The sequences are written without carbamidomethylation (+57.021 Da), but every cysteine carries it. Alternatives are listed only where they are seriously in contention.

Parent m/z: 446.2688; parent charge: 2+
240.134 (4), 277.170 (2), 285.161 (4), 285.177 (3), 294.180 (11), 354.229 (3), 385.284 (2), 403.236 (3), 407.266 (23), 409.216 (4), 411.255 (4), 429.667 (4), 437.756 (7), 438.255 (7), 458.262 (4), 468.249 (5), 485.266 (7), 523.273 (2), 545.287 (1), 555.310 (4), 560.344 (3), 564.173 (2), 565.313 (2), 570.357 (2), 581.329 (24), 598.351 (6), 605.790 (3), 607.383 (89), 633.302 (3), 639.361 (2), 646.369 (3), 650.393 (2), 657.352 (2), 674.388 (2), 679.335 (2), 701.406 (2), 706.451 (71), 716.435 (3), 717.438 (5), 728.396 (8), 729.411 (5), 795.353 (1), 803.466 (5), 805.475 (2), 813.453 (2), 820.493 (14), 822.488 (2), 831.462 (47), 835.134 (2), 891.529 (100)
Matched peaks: 294.180 -> y2 +FK; 407.266 -> y3 +I; 607.383 -> y4 +K(+72.02); 706.451 -> y5 +V; 820.493 -> y6 +N; 285.161 -> b3 +ANV; 485.266 -> b4 +K(+72.02); 598.351 -> b5 +I; 803.466 -> y6-NH3; 468.249 -> b4-NH3; 581.329 -> b5-NH3; 728.396 -> b6-NH3; 570.357 -> a5; 437.756 -> precursor-NH3++; 891.529 -> precursor; 560.344 -> internal VK(+72.02)IF; 438.255 -> precursor-NH3++ 13C
First choice: ANVK(+72.02)IFK
Certainty: 75%
Other possibilities: nothing close

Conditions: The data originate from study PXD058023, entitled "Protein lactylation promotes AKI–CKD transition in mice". Sample species: Mus musculus. Digested with trypsin. Source instrument: timsTOF Pro. The software merged each recognised isotope cluster into one peak at charge 1.